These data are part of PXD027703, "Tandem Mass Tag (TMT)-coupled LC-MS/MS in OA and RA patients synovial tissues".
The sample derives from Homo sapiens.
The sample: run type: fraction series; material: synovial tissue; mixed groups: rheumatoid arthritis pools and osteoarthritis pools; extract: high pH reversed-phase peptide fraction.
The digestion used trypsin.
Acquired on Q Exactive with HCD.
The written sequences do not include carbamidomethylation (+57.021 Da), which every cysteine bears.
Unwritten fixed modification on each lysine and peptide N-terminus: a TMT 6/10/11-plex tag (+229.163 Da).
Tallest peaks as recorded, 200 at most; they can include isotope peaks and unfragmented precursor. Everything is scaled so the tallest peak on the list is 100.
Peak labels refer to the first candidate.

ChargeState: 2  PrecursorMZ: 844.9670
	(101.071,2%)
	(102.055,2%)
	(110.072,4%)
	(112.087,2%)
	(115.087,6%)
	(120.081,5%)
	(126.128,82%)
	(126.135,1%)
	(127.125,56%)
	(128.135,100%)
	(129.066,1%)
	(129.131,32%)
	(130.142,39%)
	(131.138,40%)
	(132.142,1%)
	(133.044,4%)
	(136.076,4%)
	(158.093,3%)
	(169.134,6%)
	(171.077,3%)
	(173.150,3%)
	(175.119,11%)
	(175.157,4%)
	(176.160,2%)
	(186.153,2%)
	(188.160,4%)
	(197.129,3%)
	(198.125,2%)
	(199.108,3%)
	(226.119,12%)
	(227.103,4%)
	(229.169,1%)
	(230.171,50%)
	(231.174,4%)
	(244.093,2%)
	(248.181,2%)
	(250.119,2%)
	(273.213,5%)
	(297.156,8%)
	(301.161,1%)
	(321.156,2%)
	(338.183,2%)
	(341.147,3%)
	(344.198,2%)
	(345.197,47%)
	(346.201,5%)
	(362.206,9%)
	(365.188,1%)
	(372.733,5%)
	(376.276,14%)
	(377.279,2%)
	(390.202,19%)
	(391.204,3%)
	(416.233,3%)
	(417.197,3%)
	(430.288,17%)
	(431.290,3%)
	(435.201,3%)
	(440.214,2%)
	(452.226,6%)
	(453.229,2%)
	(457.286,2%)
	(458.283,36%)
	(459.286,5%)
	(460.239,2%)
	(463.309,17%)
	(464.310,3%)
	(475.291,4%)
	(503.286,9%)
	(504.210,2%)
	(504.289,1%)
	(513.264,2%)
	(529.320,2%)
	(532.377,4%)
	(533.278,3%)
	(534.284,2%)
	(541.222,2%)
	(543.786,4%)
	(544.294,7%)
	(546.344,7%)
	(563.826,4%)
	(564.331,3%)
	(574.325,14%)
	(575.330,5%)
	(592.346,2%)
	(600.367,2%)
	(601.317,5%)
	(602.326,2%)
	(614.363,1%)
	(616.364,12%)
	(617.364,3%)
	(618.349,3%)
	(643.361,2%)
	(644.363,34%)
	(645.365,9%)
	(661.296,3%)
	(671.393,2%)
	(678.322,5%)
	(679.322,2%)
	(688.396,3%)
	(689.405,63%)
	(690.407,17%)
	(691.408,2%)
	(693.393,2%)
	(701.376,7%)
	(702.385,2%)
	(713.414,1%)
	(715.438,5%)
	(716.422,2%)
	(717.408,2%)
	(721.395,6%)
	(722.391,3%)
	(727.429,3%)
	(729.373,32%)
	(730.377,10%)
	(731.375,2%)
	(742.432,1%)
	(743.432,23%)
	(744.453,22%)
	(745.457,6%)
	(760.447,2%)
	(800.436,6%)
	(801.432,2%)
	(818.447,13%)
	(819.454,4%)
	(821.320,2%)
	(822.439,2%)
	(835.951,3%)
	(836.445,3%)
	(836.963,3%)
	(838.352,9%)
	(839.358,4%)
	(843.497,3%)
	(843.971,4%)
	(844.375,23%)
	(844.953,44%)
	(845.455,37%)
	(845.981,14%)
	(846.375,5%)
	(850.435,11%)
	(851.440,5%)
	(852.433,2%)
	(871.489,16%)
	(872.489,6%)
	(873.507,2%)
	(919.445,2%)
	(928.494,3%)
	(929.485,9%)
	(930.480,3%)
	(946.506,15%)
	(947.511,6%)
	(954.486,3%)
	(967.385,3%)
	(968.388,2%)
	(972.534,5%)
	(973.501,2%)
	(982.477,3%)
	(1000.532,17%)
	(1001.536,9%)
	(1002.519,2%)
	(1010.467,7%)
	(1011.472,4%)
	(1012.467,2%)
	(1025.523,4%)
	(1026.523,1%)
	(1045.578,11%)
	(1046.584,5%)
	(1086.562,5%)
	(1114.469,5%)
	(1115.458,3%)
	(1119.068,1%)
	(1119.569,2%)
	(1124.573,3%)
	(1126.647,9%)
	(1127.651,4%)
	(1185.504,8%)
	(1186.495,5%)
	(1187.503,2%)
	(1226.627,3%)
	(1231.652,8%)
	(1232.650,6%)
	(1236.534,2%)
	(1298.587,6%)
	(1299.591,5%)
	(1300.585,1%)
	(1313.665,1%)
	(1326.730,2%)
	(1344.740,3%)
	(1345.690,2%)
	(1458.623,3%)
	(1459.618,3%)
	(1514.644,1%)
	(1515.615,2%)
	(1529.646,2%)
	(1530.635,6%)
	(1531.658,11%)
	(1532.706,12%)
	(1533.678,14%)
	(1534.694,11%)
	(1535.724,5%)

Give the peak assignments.
376.276 (y1) | 463.309 (y2) | 592.346 (y3) | 689.405 (y4) | 818.447 (y5) | 946.506 (y6) | 1045.578 (y7) | 1231.652 (y8) | 1344.740 (y9) | 345.197 (b1) | 458.283 (b2) | 644.363 (b3) | 743.432 (b4) | 871.489 (b5) | 1000.532 (b6) | 1226.627 (b8) | 1313.665 (b9) | 671.393 (y4-H2O) | 800.436 (y5-H2O) | 928.494 (y6-H2O) | 929.485 (y6-NH3) | 1326.730 (y9-H2O) | 430.288 (a2) | 616.364 (a3) | 715.438 (a4) | 843.497 (a5) | 972.534 (a6) | 199.108 (int(EP-CO)) | 227.103 (int(EP)) | 101.071 (immonium Q) | 102.055 (immonium E) | 230.171 (cleaved tag) | 126.128 (reporter) | 126.135 (reporter) | 127.125 (reporter) | 128.135 (reporter) | 129.131 (reporter) | 130.142 (reporter) | 131.138 (reporter) | 132.142 (reporter 13C) | 231.174 (cleaved tag 13C) | 346.201 (b1 13C) | 377.279 (y1 13C) | 431.290 (a2 13C) | 459.286 (b2 13C) | 464.310 (y2 13C) | 617.364 (a3 13C) | 645.365 (b3 13C) | 690.407 (y4 13C) | 691.408 (y4 13C2) | 819.454 (y5 13C) | 872.489 (b5 13C) | 930.480 (y6-NH3 13C) | 947.511 (y6 13C) | 1001.536 (b6 13C) | 1046.584 (y7 13C) | 1232.650 (y8 13C)

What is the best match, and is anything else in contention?
DIWVQEPESK [very high]

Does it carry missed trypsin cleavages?
None present.

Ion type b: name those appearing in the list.
b1, b2, b3, b4, b5, b6, b8 and b9.

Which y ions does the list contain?
y1, y2, y3, y4, y5, y6, y7, y8 and y9.

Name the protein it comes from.
Amine oxidase [flavin-containing] A (MAOA, P21397), residues 470 to 479.